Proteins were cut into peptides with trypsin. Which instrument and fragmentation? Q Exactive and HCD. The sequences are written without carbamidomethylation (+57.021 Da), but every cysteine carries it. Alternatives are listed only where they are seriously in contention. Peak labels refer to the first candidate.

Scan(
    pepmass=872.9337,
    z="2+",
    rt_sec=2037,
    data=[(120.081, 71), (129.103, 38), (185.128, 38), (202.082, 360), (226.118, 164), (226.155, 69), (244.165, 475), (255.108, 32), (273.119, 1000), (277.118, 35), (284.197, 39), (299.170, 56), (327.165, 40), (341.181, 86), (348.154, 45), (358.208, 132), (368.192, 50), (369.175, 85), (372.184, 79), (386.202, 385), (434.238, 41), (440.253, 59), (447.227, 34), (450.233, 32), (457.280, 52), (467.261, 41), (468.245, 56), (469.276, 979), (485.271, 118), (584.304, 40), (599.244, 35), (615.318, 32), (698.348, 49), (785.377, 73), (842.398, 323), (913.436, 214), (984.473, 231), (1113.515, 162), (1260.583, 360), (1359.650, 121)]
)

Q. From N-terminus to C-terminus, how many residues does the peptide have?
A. It has 17 residues.

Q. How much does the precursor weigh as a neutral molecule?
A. The calculation (m/z − 1.00728) × 2 returns 1743.853 Da.

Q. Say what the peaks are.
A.
y(2) 244.17
y(4) 469.28
y(5) 584.30
y(6) 698.35
y(7) 785.38
y(8) 842.40
y(9) 913.44
y(10) 984.47
y(11) 1113.52
y(12) 1260.58
y(13) 1359.65
b(2) 202.08
b(3) 273.12
b(4) 386.20
b(5) 485.27
y(1)-18 129.10
y(2)-18 226.16
b(3)-18 255.11
b(4)-18 368.19
b(4)-17 369.18
b(5)-18 467.26
b(5)-17 468.25
b(6)-17 615.32
a(4) 358.21
internal-AL 185.13
internal-PQ 226.12
internal-FE 277.12
internal-ALV 284.20
internal-NAL 299.17
internal-FEA 348.15
immonium F 120.08

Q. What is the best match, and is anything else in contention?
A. SNALVFEAAGSNDPQPK
Match probability: 0.99
Competing matches: -

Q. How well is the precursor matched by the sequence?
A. The theoretical m/z is 872.9287, which gives an error of +5.8 ppm.